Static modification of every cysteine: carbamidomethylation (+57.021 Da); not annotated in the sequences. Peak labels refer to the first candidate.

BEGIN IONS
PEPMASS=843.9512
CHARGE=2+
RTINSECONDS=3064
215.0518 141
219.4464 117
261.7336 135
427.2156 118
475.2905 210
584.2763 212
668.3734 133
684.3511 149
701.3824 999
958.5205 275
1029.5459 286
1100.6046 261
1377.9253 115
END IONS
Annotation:
ion	m/z
y3 +K[Lactyl]QK	475.2905
y5 +PE	701.3824
y8 +GTV	958.5205
y9 +A	1029.5459
y10 +A	1100.6046
y5-NH3	684.3511
PEK[Lactyl] internal	427.2156
Peptide call: ISDTGLAAGTVPEK[Lactyl]QK [35%]; else none of these [65%]
Neutral mass: 1685.888 Da

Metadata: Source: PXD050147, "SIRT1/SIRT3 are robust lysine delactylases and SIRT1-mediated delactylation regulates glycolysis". In terms of species, the sample is from Homo sapiens. Sample conditions: strain: HepG2; material: cells; health: hepatoblastoma; genotype: wild type; extract: lysine lactylation peptide enrichment (pan anti-Kla). Peptides were generated by digestion with trypsin. How were the spectra acquired? On Q Exactive HF, using HCD.